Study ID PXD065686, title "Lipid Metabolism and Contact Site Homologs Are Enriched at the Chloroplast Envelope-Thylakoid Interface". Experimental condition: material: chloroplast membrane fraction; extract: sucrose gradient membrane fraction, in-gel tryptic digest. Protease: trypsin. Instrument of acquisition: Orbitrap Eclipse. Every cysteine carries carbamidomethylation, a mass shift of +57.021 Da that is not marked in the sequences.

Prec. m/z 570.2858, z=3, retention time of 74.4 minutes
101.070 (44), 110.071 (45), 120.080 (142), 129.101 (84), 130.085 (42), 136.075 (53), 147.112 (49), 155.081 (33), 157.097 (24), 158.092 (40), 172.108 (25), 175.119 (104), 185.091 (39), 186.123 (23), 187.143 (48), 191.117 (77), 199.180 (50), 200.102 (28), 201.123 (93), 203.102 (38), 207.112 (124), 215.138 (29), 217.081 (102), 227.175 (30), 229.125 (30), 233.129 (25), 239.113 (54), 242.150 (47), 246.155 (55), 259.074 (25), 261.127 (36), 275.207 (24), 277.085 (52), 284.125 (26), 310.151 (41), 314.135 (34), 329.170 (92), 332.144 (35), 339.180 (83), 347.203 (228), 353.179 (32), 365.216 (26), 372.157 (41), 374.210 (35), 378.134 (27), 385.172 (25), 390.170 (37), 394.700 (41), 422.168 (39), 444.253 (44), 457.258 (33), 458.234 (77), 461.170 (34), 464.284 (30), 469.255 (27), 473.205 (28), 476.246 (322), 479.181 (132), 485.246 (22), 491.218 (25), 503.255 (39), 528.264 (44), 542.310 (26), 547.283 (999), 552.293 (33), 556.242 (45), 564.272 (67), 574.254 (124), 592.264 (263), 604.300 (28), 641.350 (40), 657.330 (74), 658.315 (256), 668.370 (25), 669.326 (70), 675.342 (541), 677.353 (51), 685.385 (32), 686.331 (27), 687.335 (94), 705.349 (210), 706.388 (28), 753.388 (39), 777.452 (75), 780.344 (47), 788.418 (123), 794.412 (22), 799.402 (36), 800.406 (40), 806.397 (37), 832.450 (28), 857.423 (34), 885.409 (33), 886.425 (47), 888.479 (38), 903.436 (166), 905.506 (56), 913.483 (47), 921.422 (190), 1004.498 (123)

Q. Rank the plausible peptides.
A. {"TTEM[Oxidation]LITDLQAETAR": "confident"}

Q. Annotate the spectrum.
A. 101.070 Imm-Q, 158.092 y1-17, 172.108 int QA-28, 175.119 y1, 185.091 b2-18, 187.143 int IT-28, 199.180 int LI-28, 200.102 int QA, 203.102 b2, 215.138 int IT, 217.081 int TD, 227.175 int LI, 242.150 int LQ, 246.155 y2, 259.074 int EM[Oxidation]-18, 261.127 int M[Oxidation]L, 277.085 int EM[Oxidation], 314.135 b3-18, 329.170 y6-18^2+, 332.144 b3, 347.203 y3, 372.157 int EM[Oxidation]L-18, 374.210 int M[Oxidation]LI, 378.134 int TEM[Oxidation], 390.170 int EM[Oxidation]L, 458.234 y4-18, 461.170 b4-18, 476.246 y4, 479.181 b4, 491.218 int TEM[Oxidation]L, 503.255 int EM[Oxidation]LI, 528.264 b5-64, 547.283 y5, 564.272 a5, 574.254 b5-18, 592.264 b5, 641.350 b6-64, 657.330 y6-18, 658.315 y6-17, 675.342 y6, 677.353 a6, 687.335 b6-18, 705.349 b6, 788.418 y7, 806.397 b7, 857.423 b8-64, 886.425 y8-17, 921.422 b8, 1004.498 y9

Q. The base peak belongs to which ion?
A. The peak at m/z 547.283 belongs to y5, i.e. the last 5 residues (AETAR), charge 1+.

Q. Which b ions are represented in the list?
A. b2, b3, b4, b5, b6, b7 and b8.

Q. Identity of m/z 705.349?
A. For m/z 705.349, the assignment is b6: the first 6 residues (TTEMLI), charge 1+.

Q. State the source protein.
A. DUF220 domain-containing protein (KIW84_043673, A0A9D4XIY8, Pisum sativum), residues 271 to 285.